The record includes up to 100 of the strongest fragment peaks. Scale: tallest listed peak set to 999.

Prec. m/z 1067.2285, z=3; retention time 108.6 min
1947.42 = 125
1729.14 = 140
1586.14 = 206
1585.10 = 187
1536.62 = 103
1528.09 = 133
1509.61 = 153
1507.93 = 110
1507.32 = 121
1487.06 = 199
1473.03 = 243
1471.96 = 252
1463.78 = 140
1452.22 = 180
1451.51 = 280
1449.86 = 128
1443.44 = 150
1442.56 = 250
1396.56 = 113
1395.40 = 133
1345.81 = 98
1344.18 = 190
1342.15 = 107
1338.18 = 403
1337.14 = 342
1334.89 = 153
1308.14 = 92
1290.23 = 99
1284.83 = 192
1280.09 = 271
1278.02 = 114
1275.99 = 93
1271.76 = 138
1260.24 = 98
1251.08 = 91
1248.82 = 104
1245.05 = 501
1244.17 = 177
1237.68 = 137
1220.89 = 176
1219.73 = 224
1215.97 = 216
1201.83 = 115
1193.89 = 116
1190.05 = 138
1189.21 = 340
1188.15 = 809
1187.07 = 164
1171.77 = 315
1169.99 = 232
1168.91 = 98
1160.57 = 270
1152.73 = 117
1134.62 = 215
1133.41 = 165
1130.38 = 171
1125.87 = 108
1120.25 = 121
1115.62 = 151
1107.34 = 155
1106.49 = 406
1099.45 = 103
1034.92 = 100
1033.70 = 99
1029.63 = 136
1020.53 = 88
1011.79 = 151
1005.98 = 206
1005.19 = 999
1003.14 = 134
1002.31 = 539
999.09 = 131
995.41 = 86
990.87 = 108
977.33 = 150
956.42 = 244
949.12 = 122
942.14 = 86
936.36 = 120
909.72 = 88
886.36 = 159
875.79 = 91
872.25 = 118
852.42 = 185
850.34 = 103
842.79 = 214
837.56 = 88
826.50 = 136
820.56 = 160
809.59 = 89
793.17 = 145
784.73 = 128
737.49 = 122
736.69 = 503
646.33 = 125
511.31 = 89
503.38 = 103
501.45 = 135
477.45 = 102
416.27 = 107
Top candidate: GKLNDNALYATQNLVLPMRPESGALSGLEK
Match probability: 0.99
Monoisotopic mass: 3198.6707 Da | Matched intensity: 18% | Neutral mass: 3198.664 Da | Stretches of unproven order: G1-K2, N4-D5, N6-A7, A10-T11, N13-L14, P17-E21, S22-A24, L25-K30
Peak assignments: 511.31 [b5-NH3], 646.33 [y6], 736.69 [y14++], 793.17 [y15++], 826.50 [b8], 842.79 [y16++], 956.42 [y18++], 1020.53 [y19++], 1106.49 [y21++], 1169.99 [b21++], 1244.17 [y23++], 1278.02 [b24++], 1337.14 [y25++], 1451.51 [y27++], 1507.93 [y28++]

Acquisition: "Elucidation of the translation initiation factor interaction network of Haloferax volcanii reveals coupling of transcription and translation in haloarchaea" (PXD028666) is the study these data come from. Species sampled: Haloferax volcanii. Experimental condition: material: cytoplasmic extract, nickel affinity eluate; extract: His6-tag co-affinity isolation, tryptic digest. The proteins had been digested by trypsin. Run on LTQ Orbitrap Velos, fragmented with CID. Fragment m/z values are accurate only to about 0.5.